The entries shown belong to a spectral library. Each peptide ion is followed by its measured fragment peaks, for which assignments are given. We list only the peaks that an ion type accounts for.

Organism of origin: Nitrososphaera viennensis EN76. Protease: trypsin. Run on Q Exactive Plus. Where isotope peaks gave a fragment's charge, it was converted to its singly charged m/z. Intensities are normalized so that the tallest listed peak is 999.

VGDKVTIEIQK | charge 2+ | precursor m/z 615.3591
[
{86.0970, 272} "immonium L/I"
{129.1020, 999} "a2"
{130.0865, 123} "y1-17"
{147.1126, 223} "y1"
{258.1467, 102} "y2-17"
{275.1699, 145} "y2"
{400.2205, 187} "b4"
{499.2908, 190} "b5"
{731.4235, 326} "y6"
{830.4955, 192} "y7"
{842.4519, 217} "b8"
]
Confidence: 99%

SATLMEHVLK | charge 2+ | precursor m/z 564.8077
[
{84.0814, 167} "immonium K-17"
{86.0971, 520} "immonium L/I"
{129.1024, 380} "y1-18"
{130.0866, 115} "y1-17"
{131.0816, 999} "a2"
{147.1129, 291} "y1"
{159.0767, 747} "b2"
{242.1131, 229} "b3-18"
{260.1226, 199} "b3"
{260.1953, 89} "y2"
{625.3659, 150} "y5"
{756.4033, 369} "y6"
{869.4868, 190} "y7"
]
Confidence: 99%

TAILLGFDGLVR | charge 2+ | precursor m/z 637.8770
[
{120.0811, 237} "immonium F"
{173.0916, 563} "b2"
{199.1807, 180} "internal IL-28"
{227.1751, 55} "internal IL"
{286.1756, 579} "b3"
{399.2590, 80} "b4"
{444.2924, 163} "y4"
{706.3878, 114} "y6"
{763.4079, 999} "y7"
{876.4926, 633} "y8"
{989.5710, 342} "y9"
]
Confidence: 99%